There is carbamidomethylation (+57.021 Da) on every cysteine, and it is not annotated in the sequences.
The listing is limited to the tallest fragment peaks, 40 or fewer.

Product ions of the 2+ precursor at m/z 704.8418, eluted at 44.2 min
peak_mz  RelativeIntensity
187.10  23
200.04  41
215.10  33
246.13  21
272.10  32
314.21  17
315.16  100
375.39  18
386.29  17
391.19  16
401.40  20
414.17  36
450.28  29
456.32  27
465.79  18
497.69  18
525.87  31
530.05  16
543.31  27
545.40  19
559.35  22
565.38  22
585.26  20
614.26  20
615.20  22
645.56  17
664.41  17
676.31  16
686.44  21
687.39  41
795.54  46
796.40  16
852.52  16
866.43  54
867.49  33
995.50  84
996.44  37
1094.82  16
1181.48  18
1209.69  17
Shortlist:
  (+43.01)-GVDVEAMVDGFVK (prob. 85%)
Modified residues: carbamylation on the N-terminus | Share of listed intensity explained: 55% | Cleavages seen: 9 of 12 | Precursor neutral mass: 1407.669 Da | Residues whose order the peaks leave open: G1-V2, G10-F11, V12-K13
Annotated peaks:
200.04  b2+
246.13  y2+
315.16  b3+
386.29  a4+
414.17  b4+
450.28  y4+
543.31  b5+
565.38  y5+
614.26  b6+
664.41  y6+
795.54  y7+
796.40  y7+ isotope
866.43  y8+
867.49  y8+ isotope
995.50  y9+
996.44  y9+ isotope
1209.69  y11+

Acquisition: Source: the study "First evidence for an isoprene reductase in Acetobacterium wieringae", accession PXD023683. The sample: organism: enrichment culture (Acetobacterium wieringae and Comamonas sp.); material: cells; medium: H2/bicarbonate minimal medium; treatment: isoprene; time: 10 days. The digestion used trypsin. Instrument: Orbitrap Fusion Lumos, HCD. MS2 resolution: low (0.5 m/z tolerance).